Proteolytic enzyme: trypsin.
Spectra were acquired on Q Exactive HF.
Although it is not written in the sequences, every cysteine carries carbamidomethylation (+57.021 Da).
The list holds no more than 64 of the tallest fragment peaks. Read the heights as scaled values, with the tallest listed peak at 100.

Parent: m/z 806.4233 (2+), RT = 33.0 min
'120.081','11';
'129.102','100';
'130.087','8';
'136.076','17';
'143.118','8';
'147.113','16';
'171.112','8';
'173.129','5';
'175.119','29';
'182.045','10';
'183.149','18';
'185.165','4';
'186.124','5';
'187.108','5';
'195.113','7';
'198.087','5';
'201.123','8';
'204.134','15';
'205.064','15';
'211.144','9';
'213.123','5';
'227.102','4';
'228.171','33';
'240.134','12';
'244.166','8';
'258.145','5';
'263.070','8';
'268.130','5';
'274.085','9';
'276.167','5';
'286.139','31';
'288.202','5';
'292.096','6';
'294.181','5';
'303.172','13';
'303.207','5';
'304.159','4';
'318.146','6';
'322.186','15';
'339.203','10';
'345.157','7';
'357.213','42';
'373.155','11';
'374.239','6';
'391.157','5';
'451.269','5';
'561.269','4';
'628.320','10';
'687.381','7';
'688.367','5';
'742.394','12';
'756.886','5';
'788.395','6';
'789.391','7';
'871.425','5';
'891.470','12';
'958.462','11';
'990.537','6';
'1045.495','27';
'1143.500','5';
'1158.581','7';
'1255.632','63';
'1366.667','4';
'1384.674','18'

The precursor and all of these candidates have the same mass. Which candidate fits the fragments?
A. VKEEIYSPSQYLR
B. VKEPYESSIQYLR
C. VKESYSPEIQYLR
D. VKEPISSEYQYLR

The answer is D. For the b and y ions, the match counts are 9 for A, 10 for B, 9 for C and 14 for D.

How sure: very strong, 99%
Peak labels: 136.076 immonium Y; 175.119 y1; 211.144 b2-NH3; 228.171 b2; 288.202 y2; 339.203 b3-H2O; 357.213 b3; 451.269 y3; 628.320 y10 2+; 742.394 y5; 756.886 y12 2+; 871.425 y6; 958.462 y7; 1045.495 y8; 1158.581 y9; 1255.632 y10; 1366.667 y11-H2O; 1384.674 y11